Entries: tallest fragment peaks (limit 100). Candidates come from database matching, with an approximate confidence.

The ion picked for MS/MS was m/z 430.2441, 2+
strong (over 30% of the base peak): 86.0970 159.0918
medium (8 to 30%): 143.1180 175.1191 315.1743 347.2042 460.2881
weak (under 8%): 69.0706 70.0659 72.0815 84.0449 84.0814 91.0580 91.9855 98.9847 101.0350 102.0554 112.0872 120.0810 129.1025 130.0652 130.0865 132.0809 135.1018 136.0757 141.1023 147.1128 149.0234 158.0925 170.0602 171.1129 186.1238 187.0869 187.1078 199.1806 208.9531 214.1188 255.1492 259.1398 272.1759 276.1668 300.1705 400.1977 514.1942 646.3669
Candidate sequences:
1. [Carbamyl]-GIWLATR, 0.85
2. something else, 0.15
Modified residues: carbamylation on the N-terminus | Theoretical neutral mass: 858.4712 Da | Precursor mass error: +2.9 ppm | Intensity explained: 76% | Measured neutral mass: 858.474 Da | Residues whose order the peaks leave open: none
Annotated peaks: 86.10 immonium L/I, 101.04 b1, 112.09 immonium R-NH3, 158.09 y1-NH3, 159.09 immonium W, 175.12 y1, 186.12 a2, 214.12 b2, 259.14 y2-NH3, 272.18 int IW-CO, 276.17 y2, 300.17 int IW, 315.17 y5-NH3++, 347.20 y3, 400.20 b3, 460.29 y4, 646.37 y5

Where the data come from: The protease used was trypsin. These are HCD spectra acquired on Q Exactive.